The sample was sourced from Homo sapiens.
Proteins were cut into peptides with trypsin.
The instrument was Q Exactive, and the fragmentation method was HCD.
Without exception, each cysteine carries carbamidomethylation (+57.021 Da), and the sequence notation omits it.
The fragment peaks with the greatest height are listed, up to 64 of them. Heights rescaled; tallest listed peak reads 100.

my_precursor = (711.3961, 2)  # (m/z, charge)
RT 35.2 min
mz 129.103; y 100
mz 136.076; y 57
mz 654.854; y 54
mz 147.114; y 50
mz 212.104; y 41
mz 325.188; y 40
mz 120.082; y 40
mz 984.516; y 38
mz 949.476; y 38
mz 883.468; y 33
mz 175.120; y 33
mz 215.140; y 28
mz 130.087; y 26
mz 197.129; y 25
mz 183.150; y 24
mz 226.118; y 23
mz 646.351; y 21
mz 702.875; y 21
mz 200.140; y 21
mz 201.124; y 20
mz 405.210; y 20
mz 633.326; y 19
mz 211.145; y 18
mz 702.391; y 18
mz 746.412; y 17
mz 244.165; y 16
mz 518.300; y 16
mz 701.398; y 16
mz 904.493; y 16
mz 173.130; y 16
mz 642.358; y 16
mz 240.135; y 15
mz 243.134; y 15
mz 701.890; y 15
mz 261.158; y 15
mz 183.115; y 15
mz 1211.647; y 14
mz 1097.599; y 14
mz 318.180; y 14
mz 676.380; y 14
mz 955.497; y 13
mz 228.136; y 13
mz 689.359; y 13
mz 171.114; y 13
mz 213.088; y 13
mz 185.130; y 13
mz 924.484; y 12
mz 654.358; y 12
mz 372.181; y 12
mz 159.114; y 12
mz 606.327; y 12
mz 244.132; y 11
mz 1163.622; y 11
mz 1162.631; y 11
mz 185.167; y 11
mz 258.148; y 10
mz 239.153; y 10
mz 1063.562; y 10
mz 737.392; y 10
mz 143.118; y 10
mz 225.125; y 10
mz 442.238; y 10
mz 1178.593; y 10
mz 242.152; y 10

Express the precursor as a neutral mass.
A neutral mass of 1420.778 Da follows from (m/z − 1.00728) × 2.

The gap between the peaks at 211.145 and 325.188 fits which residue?
Observed difference: 114.043. Matching residue: asparagine (N). Residue mass: 114.043.

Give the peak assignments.
147.114 [y1], 261.158 [y2], 318.180 [y3], 405.210 [y4], 518.300 [y5], 633.326 [y6], 746.412 [y7], 883.468 [y8], 442.238 [y8^2+], 984.516 [y9], 1097.599 [y10], 1211.647 [y11], 606.327 [y11^2+], 654.854 [y12^2+], 211.145 [b2], 325.188 [b3], 676.380 [b6], 904.493 [b8], 129.103 [y1-H2O], 130.087 [y1-NH3], 244.132 [y2-NH3], 183.150 [a2], 702.391 [prec-H2O^2+], 702.875 [prec-NH3^2+], 240.135 [int. LSG-H2O], 258.148 [int. LSG]

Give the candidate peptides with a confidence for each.
LPNLTHLN(deam)LSGNK, secure